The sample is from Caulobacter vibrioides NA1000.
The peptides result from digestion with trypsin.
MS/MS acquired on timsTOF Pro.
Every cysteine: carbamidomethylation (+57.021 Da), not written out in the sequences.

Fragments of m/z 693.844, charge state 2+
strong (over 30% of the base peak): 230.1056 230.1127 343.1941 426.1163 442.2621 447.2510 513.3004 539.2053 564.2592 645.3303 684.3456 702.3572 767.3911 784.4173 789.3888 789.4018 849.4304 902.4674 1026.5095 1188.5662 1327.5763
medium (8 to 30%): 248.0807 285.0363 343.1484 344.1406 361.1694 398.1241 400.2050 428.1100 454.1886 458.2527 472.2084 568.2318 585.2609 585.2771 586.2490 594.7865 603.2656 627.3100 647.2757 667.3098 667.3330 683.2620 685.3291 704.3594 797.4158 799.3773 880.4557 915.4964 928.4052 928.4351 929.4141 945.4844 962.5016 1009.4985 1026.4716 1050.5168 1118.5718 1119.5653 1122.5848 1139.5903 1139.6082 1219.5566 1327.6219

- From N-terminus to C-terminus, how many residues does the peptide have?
  A total of 13 residues.

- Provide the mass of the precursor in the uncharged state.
  Computed: 1385.673 Da. Method: (m/z − 1.00728) × 2.

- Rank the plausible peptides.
  TQLVAGDVNQLND (secure)

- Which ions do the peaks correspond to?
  {"y3": 361.1694, "y5": 603.2656, "b2": 230.1127, "b3": 343.1941, "b4": 442.2621, "b5": 513.3004, "b8": 784.4173, "b10": 1026.5095, "b11": 1139.6082, "y3-NH3": 344.1406, "y4-NH3": 472.2084, "y5-H2O": 585.2609, "y5-NH3": 586.2490, "y9-NH3": 928.4052, "y10-H2O": 1026.4716, "b7-H2O": 667.3330, "b8-NH3": 767.3911, "b9-H2O": 880.4557, "b10-NH3": 1009.4985, "b11-NH3": 1122.5848, "precursor-NH3^2": 685.3291, "y9-NH3 isotope": 929.4141}